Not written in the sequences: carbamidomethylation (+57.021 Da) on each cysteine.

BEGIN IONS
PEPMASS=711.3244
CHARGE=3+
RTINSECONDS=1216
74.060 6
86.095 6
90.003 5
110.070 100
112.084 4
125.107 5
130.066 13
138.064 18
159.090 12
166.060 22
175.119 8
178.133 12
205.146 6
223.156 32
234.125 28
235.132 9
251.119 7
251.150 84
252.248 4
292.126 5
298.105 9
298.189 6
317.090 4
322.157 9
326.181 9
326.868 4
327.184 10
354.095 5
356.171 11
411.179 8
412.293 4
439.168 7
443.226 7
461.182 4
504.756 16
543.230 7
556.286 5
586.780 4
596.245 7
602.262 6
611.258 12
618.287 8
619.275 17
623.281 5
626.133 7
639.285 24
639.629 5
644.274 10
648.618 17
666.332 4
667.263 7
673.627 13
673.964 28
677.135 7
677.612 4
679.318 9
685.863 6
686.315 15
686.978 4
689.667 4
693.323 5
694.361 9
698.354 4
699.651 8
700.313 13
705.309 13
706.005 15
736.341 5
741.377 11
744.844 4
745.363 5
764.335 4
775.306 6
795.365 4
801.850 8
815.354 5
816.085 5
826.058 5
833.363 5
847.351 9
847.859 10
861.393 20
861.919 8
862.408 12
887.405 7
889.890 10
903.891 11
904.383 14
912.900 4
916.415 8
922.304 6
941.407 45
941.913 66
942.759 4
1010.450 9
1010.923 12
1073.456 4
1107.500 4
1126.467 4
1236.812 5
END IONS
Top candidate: LHCSGRPLSYWMTGCHLG
Confidence: very likely, 90%
Mods: only the fixed ones
Elemental formula: C92H138N28O25S3
Calculated mass: 2130.9550 Da
Error: -1.7 ppm
Matched intensity: 47%
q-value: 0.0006
Protein's organism: Equus caballus
Assigned peaks:
  74.060 immonium T
  86.095 immonium L/I
  110.070 immonium H
  159.090 immonium W
  223.156 a2
  251.150 b2
  326.181 y3
  356.171 b6++
  411.179 b3
  504.756 b9++
  543.230 y5
  644.274 y6
  673.627 y17+++
  673.964 y17+++ isotope
  679.318 b11++
  693.323 b6-H2O
  705.309 precursor-H2O+++
  736.341 b12-NH3++
  744.844 b12++
  775.306 y7
  795.365 b13++
  815.354 b14-NH3++
  861.393 y15++
  903.891 b15++
  941.407 y16++
  941.913 y16++ isotope

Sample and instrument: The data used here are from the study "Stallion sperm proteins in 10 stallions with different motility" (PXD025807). The sample was taken from Equus caballus. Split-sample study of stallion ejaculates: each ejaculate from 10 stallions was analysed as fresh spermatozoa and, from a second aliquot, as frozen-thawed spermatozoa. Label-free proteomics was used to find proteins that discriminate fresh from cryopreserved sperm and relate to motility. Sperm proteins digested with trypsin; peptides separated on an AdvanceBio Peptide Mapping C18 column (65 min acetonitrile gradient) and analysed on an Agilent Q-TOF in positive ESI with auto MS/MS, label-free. Conditions of this sample: material: spermatozoa; method: reversed-phase UHPLC, positive ESI, Q-TOF, auto MS/MS, label-free. Enzyme used for proteolysis: trypsin. The fragmentation method was CID.